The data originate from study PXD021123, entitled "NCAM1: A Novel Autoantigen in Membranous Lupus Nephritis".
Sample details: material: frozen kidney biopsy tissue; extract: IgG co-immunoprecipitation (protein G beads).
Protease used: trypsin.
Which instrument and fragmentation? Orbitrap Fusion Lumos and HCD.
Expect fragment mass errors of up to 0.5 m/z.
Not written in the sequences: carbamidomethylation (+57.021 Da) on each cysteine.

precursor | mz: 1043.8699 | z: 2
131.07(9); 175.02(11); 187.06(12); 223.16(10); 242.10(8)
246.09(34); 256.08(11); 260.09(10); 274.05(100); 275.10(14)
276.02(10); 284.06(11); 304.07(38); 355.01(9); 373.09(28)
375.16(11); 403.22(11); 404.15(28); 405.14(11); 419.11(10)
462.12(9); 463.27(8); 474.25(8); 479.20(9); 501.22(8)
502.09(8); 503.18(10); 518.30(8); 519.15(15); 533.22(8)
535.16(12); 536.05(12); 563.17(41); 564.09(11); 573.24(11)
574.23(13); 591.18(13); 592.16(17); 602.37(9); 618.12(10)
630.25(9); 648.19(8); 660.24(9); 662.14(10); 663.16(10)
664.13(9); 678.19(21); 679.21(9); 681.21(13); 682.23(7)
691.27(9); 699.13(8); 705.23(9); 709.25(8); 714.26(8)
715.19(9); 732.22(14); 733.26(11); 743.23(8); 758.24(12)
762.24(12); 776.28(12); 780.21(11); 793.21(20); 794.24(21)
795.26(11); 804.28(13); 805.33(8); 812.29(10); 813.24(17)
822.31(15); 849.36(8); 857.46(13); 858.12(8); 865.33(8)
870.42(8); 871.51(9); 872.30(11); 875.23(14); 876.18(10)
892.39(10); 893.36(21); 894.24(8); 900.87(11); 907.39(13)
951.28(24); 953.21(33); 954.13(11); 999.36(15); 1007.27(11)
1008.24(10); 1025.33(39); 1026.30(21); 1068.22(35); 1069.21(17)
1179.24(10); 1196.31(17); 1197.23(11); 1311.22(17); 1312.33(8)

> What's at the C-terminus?
That is arginine (R).

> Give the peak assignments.
175.02 y_1
246.09 a_2
256.08 b_2-H2O
274.05 b_2
304.07 y_2
355.01 b_3-H2O
373.09 b_3
419.11 y_3
533.22 b_4
563.17 y_5
564.09 y_5 isotope
648.19 b_5
678.19 y_6
679.21 y_6 isotope
758.24 b_6-H2O
776.28 b_6
793.21 y_7
907.39 y_15(2+)
953.21 y_8
954.13 y_8 isotope
1068.22 y_9
1069.21 y_9 isotope
1196.31 y_10
1197.23 y_10 isotope
1311.22 y_11
1312.33 y_11 isotope

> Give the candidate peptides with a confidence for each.
#1 SWVCDQDQDCDDGSDER 99%

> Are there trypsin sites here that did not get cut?
Zero.

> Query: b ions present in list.
b2, b3, b4, b5 and b6.